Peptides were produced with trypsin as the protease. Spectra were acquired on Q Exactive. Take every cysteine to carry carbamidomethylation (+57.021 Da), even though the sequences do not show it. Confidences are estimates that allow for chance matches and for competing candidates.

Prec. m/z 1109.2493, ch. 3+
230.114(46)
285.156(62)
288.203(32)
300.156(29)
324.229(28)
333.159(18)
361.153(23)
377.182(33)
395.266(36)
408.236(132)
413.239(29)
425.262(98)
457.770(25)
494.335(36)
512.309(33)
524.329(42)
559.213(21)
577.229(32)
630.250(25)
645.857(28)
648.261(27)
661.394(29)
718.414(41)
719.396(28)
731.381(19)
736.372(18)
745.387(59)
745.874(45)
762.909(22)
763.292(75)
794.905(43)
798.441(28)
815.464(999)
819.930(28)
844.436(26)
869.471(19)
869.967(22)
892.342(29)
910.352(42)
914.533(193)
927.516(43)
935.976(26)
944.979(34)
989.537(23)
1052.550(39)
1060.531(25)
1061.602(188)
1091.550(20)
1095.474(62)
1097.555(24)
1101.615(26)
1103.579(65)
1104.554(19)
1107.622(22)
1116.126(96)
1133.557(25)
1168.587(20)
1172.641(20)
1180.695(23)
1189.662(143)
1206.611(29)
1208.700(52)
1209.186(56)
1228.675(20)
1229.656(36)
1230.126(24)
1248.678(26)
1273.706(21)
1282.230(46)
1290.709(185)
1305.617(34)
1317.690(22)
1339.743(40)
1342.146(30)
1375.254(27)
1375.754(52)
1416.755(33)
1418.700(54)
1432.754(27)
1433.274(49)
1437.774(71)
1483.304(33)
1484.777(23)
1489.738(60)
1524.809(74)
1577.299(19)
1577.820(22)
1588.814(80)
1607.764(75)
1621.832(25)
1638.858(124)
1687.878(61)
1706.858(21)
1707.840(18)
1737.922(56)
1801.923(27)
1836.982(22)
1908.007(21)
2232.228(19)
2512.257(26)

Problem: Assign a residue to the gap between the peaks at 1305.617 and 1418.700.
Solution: A residue mass of 113.084, that of leucine or isoleucine (L/I), matches the observed gap of 113.083.

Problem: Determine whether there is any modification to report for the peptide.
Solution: No, none.

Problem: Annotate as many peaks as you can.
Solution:
- 288.203: y2
- 425.262: y3
- 524.329: y4
- 661.394: y5
- 718.414: y6
- 815.464: y7
- 408.236: y7²⁺
- 914.533: y8
- 457.770: y8²⁺
- 1061.602: y9
- 1189.662: y10
- 1290.709: y11
- 645.857: y11²⁺
- 1437.774: y12
- 719.396: y12²⁺
- 1524.809: y13
- 762.909: y13²⁺
- 1638.858: y14
- 819.930: y14²⁺
- 1737.922: y15
- 869.471: y15²⁺
- 1836.982: y16
- 1908.007: y17
- 1116.126: y20²⁺
- 1208.700: y22²⁺
- 1282.230: y23²⁺
- 1339.743: y24²⁺
- 1375.254: y25²⁺
- 1432.754: y26²⁺
- 1483.304: y27²⁺
- 1577.299: y29²⁺
- 230.114: b3
- 361.153: b4
- 577.229: b6
- 648.261: b7
- 763.292: b8
- 910.352: b9
- 1095.474: b11
- 1305.617: b13
- 1418.700: b14
- 1489.738: b15
- 1588.814: b16
- 794.905: b16²⁺
- 1687.878: b17
- 844.436: b17²⁺
- 1801.923: b18
- 944.979: b19²⁺
- 1206.611: b23²⁺
- 798.441: y7-NH3
- 1172.641: y10-NH3
- 1621.832: y14-NH3
- 1107.622: y20-NH3²⁺
- 559.213: b6-H2O
- 630.250: b7-H2O
- 892.342: b9-H2O
- 736.372: b15-H2O²⁺
- 935.976: b19-H2O²⁺
- 1060.531: b21-NH3²⁺
- 333.159: a4
- 1103.579: precursor-NH3³⁺
- 324.229: int(PII)
- 377.182: int(FTQ)
- 395.266: int(PIIA)
- 494.335: int(PIIAV)
- 869.967: y15²⁺ 13C
- 1209.186: y22²⁺ 13C
- 1375.754: y25²⁺ 13C
- 1433.274: y26²⁺ 13C
- 1577.820: y29²⁺ 13C

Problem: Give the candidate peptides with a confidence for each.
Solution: {"ATGMTDADFGKPIIAVVNSFTQFVPGHVHLR": 0.99}

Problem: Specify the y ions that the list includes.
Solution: y2, y3, y4, y5, y6, y7, y8, y9, y10, y11, y12, y13, y14, y15, y16, y17, y20, y22, y23, y24, y25, y26, y27 and y29.

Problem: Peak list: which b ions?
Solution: b3, b4, b6, b7, b8, b9, b11, b13, b14, b15, b16, b17, b18, b19 and b23.

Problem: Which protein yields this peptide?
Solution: Dihydroxy-acid dehydratase (ilvD, Q7MYJ5), residues 24 to 54.

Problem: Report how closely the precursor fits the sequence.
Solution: Calculated m/z 1109.2432 implies an error of +5.5 ppm.